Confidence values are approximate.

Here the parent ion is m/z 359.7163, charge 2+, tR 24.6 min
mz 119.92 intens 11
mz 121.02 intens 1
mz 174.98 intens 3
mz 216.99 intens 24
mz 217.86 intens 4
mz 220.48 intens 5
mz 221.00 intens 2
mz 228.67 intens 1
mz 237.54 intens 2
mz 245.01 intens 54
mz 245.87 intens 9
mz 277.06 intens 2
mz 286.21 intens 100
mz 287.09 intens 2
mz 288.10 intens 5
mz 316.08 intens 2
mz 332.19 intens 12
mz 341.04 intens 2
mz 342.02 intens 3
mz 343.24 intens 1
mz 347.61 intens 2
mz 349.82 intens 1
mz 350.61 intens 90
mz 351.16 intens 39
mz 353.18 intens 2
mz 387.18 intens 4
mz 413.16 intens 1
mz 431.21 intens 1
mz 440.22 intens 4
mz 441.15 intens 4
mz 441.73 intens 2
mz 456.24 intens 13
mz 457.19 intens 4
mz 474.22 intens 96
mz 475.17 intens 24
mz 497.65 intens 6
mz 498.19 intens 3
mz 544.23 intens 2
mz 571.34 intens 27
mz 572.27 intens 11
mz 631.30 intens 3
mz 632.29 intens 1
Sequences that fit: not identified
Neutral mass: 717.418 Da

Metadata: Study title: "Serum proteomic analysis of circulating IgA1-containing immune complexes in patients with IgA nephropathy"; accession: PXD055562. Sample from Homo sapiens. Protein digestion was performed with trypsin. Measured on LTQ Orbitrap Velos. The fragment scans are low resolution (about ±0.5 m/z).